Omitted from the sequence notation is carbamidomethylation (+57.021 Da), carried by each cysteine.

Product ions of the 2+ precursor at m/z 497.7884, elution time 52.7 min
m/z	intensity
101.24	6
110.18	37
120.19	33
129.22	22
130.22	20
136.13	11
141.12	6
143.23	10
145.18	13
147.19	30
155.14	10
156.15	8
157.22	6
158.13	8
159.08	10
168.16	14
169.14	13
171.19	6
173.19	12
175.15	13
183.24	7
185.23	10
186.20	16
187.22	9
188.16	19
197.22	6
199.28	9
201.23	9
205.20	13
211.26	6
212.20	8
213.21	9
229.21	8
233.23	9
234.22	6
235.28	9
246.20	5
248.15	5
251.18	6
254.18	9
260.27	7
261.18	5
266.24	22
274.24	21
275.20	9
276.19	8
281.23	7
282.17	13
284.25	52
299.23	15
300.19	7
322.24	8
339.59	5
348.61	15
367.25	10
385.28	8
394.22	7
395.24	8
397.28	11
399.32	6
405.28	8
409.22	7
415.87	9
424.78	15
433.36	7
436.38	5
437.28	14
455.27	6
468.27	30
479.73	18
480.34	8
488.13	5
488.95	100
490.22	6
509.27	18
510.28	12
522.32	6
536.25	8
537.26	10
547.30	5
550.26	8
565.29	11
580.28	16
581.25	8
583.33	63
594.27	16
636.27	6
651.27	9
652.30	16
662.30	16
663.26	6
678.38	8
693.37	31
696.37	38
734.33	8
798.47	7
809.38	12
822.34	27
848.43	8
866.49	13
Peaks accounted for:
| m/z | ion |
|---|---|
| 147.19 | y1 |
| 284.25 | y2 |
| 397.28 | y3 |
| 468.27 | y4 |
| 583.33 | y5 |
| 696.37 | y6 |
| 405.28 | y7^2 |
| 866.49 | y8 |
| 186.20 | b2 |
| 299.23 | b3 |
| 848.43 | b8 |
| 266.24 | y2-H2O |
| 678.38 | y6-H2O |
| 168.16 | b2-H2O |
| 281.23 | b3-H2O |
| 282.17 | b3-NH3 |
| 394.22 | b4-H2O |
| 395.24 | b4-NH3 |
| 509.27 | b5-H2O |
| 580.28 | b6-H2O |
| 693.37 | b7-H2O |
| 101.24 | a1 |
| 158.13 | a2 |
| 488.95 | parent-H2O^2 |
| 110.18 | imm H |
| 581.25 | b6-H2O+i |
Top candidate: QGLLDALHK (0.99)
Modifications: none
Chemical formula: C44H75N13O13
Theoretical neutral mass: 993.5607 Da
Precursor error: +1.5 ppm
Share of listed intensity explained: 44%
Cleavages seen: 8 of 8
Precursor neutral mass: 993.562 Da

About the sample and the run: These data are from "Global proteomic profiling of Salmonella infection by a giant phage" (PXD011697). Biological source: Salmonella phage SPN3US. Sample conditions: material: cells; medium: M9CA medium with glucose. Protein cleavage by trypsin. Run on Orbitrap Fusion Lumos. Low-resolution MS/MS; allow 0.5 m/z on fragment masses.